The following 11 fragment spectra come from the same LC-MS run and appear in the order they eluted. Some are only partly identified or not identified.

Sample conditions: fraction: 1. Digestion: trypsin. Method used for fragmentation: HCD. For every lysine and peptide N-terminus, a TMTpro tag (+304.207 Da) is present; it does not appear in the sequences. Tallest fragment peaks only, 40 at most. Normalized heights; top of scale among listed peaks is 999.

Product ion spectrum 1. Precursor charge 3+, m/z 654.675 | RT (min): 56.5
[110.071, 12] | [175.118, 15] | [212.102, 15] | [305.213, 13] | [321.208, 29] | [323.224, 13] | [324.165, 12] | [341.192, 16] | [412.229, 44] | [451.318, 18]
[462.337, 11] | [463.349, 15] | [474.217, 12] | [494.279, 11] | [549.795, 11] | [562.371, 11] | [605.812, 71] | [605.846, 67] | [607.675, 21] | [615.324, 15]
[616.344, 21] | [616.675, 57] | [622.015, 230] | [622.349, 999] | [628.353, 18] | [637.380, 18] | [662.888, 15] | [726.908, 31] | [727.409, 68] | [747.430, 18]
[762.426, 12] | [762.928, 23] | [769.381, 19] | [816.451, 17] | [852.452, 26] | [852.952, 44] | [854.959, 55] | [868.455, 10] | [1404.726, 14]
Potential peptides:
* RPVVTTHDLEAPS[+79.9663]R, fairly high, 85%
Modified residues: phosphorylation on S13 | Share of listed intensity explained: 22% | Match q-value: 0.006
Ions assigned: 110.071 imm H, 175.118 y1, 305.213 tag ion, 341.192 y3-H3PO4, 412.229 y4-H3PO4, 605.846 b8^2, 622.015 p-H3PO4^3, 726.908 b10^2, 762.426 b11^2, 769.381 y7-H3PO4

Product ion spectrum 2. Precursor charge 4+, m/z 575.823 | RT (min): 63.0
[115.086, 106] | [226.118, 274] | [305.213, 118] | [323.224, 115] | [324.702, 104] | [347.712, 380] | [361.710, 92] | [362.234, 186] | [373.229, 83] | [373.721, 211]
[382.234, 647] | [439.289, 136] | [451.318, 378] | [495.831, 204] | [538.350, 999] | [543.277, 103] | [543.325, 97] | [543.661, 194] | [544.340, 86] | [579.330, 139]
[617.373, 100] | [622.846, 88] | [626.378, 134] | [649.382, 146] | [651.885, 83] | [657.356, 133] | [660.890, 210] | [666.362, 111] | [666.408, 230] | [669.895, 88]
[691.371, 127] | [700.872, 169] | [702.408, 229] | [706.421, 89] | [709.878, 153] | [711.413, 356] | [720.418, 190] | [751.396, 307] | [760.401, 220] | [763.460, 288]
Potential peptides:
* KAS[+79.9663]LSSSSTPQSK, fairly high, 95%
Modified residues: phosphorylation on S3 | Share of listed intensity explained: 61% | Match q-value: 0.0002
Ions assigned: 226.118 int PQ, 305.213 tag ion, 324.702 y3-H2O^2, 373.229 y4-H2O^2, 373.721 y4-NH3^2, 382.234 y4^2, 439.289 b3-H3PO4^2, 451.318 y1, 495.831 b4-H3PO4^2, 538.350 y2, 579.330 b5-H2O^2, 622.846 b6-H2O^2, 626.378 b7-H3PO4^2, 649.382 y3-NH3, 666.362 b7-H2O^2, 666.408 y3, 669.895 b8-H3PO4^2, 709.878 b8-H2O^2, 720.418 b9-H3PO4^2, 760.401 b9-H2O^2, 763.460 y4

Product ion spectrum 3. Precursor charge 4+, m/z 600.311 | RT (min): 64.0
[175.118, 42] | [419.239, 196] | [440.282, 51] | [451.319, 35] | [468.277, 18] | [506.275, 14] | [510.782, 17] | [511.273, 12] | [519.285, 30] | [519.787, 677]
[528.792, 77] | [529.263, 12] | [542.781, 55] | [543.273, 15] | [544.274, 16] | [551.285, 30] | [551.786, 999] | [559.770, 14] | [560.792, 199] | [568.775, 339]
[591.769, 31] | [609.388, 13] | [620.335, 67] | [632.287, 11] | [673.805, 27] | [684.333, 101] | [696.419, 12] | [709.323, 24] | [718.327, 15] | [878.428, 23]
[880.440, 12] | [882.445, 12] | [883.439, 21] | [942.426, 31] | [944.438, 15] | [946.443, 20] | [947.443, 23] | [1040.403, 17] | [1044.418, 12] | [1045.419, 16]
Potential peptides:
* RSSFS[+79.9663]EGQTAPVASGTK, low, 40%
* RSS[+79.9663]FSEGQTAPVASGTK, very low, 10%
* RSSFSEGQT[+79.9663]APVASGTK, very low, 10%
* RS[+79.9663]SFSEGQTAPVASGTK, very low, 10%
These differ only in where the modification sits.
Ions assigned, assuming the first: 451.319 y1, 609.388 y3, 632.287 b8^2, 673.805 b9-H2O^2, 696.419 y4, 709.323 b10-H2O^2, 718.327 b10^2

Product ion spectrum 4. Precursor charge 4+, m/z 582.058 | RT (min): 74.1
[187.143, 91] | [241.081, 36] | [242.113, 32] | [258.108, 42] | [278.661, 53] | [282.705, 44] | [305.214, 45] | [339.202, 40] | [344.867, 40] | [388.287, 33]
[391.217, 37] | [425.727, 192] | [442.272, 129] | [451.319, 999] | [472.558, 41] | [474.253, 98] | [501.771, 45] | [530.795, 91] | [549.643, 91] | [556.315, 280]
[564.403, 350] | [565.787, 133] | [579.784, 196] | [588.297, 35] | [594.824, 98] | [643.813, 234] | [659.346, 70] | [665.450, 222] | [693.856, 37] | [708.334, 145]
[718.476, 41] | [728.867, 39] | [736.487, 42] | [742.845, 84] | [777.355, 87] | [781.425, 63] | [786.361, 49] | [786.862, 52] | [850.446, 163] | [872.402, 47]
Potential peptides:
* HNPQS[+79.9663]PLQESSATLK, high, 99%
Modified residues: phosphorylation on S5 | Share of listed intensity explained: 84% | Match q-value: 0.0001
Ions assigned: 258.108 int QE, 278.661 b2^2, 282.705 y2^2, 305.214 tag ion, 339.202 int PLQ, 391.217 b4^2, 425.727 b5-H3PO4^2, 442.272 b1, 451.319 y1, 474.253 b6-H3PO4^2, 530.795 b7-H3PO4^2, 556.315 b2, 564.403 y2, 579.784 b7^2, 594.824 b8-H3PO4^2, 643.813 b8^2, 659.346 b9-H3PO4^2, 665.450 y3, 708.334 b9^2, 718.476 y4-H2O, 736.487 y4, 742.845 b10-H2O^2, 781.425 b4, 786.361 b11-H2O^2, 786.862 b11-H2O^2 13C, 850.446 b5-H3PO4, 872.402 b13-H2O^2

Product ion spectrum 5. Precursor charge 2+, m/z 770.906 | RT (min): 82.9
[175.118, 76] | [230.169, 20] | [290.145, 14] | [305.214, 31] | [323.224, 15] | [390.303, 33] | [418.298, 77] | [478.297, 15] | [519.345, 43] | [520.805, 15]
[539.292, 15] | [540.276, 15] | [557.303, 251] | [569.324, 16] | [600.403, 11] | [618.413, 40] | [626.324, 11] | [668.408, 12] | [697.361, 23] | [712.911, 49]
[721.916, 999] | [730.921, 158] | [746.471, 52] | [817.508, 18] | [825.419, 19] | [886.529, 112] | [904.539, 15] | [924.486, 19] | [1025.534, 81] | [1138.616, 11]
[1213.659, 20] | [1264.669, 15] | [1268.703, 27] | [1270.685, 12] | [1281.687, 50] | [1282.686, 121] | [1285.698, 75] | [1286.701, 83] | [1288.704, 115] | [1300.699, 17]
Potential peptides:
* ITVQAS[+79.9663]PGLDR, high, 99%
Modified residues: phosphorylation on S6 | Share of listed intensity explained: 70% | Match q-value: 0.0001
Ions assigned: 175.118 y1, 290.145 y2, 305.214 tag ion, 390.303 a1, 418.298 b1, 519.345 b2, 539.292 y5-H2O, 540.276 y5-NH3, 557.303 y5, 600.403 b3-H2O, 618.413 b3, 626.324 y6-H3PO4, 697.361 y7-H3PO4, 721.916 p-H3PO4^2, 746.471 b4, 817.508 b5, 825.419 y8-H3PO4, 886.529 b6-H3PO4, 924.486 y9-H3PO4, 1025.534 y10-H3PO4, 1268.703 b10-H3PO4

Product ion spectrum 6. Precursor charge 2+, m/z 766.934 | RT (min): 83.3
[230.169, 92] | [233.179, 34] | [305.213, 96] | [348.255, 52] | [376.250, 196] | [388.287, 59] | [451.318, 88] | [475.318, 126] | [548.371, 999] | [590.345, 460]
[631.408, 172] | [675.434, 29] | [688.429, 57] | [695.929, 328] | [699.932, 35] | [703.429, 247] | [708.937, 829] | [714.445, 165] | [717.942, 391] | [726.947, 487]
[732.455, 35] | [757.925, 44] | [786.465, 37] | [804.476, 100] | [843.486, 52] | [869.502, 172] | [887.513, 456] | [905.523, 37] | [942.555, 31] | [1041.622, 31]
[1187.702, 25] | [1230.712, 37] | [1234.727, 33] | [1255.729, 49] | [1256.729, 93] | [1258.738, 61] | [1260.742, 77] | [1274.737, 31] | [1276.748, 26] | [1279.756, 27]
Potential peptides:
* AVDITT[+79.9663]PK, high, 99%
Modified residues: phosphorylation on T6 | Share of listed intensity explained: 55% | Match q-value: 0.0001
Ions assigned: 305.213 tag ion, 348.255 a1, 376.250 b1, 451.318 y1, 475.318 b2, 548.371 y2, 590.345 b3, 631.408 y3-H3PO4, 675.434 a4, 703.429 b4, 717.942 p-H3PO4^2, 732.455 y4-H3PO4, 757.925 p-H2O^2, 786.465 b5-H2O, 804.476 b5, 887.513 b6-H3PO4

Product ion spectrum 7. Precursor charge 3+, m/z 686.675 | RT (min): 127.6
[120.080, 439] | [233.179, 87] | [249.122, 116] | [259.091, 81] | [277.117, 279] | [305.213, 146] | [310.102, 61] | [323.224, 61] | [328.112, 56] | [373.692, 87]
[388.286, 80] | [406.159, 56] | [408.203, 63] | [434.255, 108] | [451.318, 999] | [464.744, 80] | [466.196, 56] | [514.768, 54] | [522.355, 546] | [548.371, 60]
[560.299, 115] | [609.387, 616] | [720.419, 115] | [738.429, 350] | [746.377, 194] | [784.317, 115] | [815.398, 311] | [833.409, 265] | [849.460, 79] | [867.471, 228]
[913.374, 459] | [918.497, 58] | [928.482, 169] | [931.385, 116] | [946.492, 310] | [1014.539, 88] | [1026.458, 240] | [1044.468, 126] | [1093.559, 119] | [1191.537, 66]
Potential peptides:
* EGS[+79.9663]WSLFEESAK, high, 98%
Modified residues: phosphorylation on S3 | Share of listed intensity explained: 82% | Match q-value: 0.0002
Ions assigned: 120.080 imm F, 249.122 int FE-CO, 259.091 int EE, 277.117 int FE, 305.213 tag ion, 406.159 int FEE, 434.255 b1, 451.318 y1, 522.355 y2, 560.299 b3-H3PO4, 609.387 y3, 720.419 y4-H2O, 738.429 y4, 746.377 b4-H3PO4, 833.409 b5-H3PO4, 849.460 y5-H2O, 867.471 y5, 913.374 b5-H2O, 931.385 b5, 946.492 b6-H3PO4, 1014.539 y6, 1026.458 b6-H2O, 1044.468 b6, 1093.559 b7-H3PO4, 1191.537 b7

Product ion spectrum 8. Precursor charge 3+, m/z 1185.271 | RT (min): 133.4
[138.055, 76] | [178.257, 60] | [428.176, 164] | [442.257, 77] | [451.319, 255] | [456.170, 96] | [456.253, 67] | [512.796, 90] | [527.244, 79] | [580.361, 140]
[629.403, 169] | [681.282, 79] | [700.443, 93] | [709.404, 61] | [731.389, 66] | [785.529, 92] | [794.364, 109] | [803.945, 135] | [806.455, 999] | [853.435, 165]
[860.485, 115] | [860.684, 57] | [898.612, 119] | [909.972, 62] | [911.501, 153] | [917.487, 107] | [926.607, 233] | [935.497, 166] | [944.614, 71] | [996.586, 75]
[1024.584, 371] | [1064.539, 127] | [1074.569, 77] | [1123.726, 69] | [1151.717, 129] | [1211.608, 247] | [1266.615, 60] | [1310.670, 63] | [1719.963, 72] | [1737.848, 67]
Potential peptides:
* RVS[+79.9663]AILPGAPDNELPSNEVFQEPEEK, fairly high, 95%
Modified residues: phosphorylation on S3 | Share of listed intensity explained: 70% | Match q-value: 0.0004
Ions assigned: 428.176 int PSNE, 451.319 y1, 456.170 int PDNE, 456.253 b5^2, 512.796 b6^2, 527.244 int PSNEV, 580.361 y2, 629.403 b3-H3PO4, 700.443 b4-H3PO4, 709.404 y3, 731.389 b11^2, 803.945 b13-H3PO4^2, 806.455 y4, 860.485 b14-H3PO4^2, 911.501 b5, 917.487 y5-H2O, 926.607 b6-H3PO4, 935.497 y5, 996.586 a6, 1024.584 b6, 1151.717 b9-H3PO4, 1719.963 b14-H3PO4

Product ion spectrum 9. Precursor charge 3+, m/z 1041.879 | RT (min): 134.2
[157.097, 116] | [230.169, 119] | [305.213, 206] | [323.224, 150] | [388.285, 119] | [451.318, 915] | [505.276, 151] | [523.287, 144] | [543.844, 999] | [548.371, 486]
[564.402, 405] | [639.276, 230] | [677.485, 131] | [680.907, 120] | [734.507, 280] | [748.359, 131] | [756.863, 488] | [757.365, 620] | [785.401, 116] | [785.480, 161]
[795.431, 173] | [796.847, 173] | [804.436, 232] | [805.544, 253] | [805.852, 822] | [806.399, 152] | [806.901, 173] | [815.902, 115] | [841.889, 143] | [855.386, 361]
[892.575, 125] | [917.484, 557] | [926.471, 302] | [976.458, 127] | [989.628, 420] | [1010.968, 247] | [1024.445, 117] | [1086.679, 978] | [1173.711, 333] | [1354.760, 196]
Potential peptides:
* RSDSSGGYTLS[+79.9663]DVIQSPPSAGLLK, low, 40%
* RSDSSGGYT[+79.9663]LSDVIQSPPSAGLLK, very low, 15%
* RSDSS[+79.9663]GGYTLSDVIQSPPSAGLLK, very low, 15%
* RSDS[+79.9663]SGGYTLSDVIQSPPSAGLLK, very low, 10%
These differ only in where the modification sits.
Ions assigned, assuming the first: 305.213 tag ion, 451.318 y1, 523.287 int PPSAGL, 543.844 y8^2, 564.402 y2, 677.485 y3, 734.507 y4, 756.863 b12-H3PO4^2, 757.365 b12-H3PO4^2 13C, 796.847 b12-H2O^2, 805.544 y5, 805.852 b12^2, 806.399 b13-H3PO4^2, 806.901 b13-H3PO4^2 13C, 855.386 b13^2, 892.575 y6, 989.628 y7, 1010.968 b16-NH3^2, 1086.679 y8, 1173.711 y9

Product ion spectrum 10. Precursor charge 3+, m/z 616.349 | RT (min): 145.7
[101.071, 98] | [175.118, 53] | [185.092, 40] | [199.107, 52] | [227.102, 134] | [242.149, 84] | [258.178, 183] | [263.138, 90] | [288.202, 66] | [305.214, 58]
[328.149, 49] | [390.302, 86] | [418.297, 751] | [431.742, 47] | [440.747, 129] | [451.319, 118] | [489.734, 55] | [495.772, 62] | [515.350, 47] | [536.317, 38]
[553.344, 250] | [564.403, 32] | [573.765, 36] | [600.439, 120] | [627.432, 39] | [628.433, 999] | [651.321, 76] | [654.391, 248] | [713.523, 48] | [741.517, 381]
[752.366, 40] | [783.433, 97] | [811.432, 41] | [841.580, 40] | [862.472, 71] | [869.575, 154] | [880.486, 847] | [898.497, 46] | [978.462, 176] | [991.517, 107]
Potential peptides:
* LPLLQPETPVS[+79.9663]LR, high, 98%
Modified residues: phosphorylation on S11 | Share of listed intensity explained: 84% | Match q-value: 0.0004
Ions assigned: 101.071 imm Q, 175.118 y1, 199.107 int TP, 227.102 int PE, 242.149 int LQ, 288.202 y2, 305.214 tag ion, 328.149 int PET, 390.302 a1, 418.297 b1, 440.747 y8-H3PO4^2, 489.734 y8^2, 515.350 b2, 553.344 y5-H3PO4, 600.439 a3, 628.433 b3, 651.321 y5, 654.391 y6-H3PO4, 713.523 a4, 741.517 b4, 752.366 y6, 783.433 y7-H3PO4, 841.580 a5, 869.575 b5, 880.486 y8-H3PO4, 978.462 y8

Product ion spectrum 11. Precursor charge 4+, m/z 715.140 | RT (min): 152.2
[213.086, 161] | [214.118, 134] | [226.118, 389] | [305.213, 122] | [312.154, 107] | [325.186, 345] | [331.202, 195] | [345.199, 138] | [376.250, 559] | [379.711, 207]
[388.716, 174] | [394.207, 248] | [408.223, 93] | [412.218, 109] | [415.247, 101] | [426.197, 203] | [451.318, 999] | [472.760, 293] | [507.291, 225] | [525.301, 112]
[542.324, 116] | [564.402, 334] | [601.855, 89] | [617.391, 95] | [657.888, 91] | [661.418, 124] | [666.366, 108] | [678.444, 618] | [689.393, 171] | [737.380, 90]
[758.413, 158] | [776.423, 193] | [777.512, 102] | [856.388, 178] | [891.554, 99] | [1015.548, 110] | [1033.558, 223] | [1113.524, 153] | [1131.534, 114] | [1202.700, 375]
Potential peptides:
* APS[+79.9663]FSVSAPQVSIPDVNVNLK, high, 98%
Modified residues: phosphorylation on S3 | Share of listed intensity explained: 72% | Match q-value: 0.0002
Ions assigned: 213.086 int PD, 214.118 int VN, 226.118 int PQ, 305.213 tag ion, 312.154 int PDV, 325.186 int PQV, 376.250 b1, 412.218 int PQVS, 426.197 int PDVN, 451.318 y1, 525.301 int PQVSI, 542.324 b3-H3PO4, 564.402 y2, 601.855 y8^2, 661.418 y3-NH3, 678.444 y3, 689.393 b4-H3PO4, 776.423 b5-H3PO4, 777.512 y4, 856.388 b5-H2O, 891.554 y5, 1033.558 b8-H3PO4, 1113.524 b8-H2O, 1131.534 b8, 1202.700 y8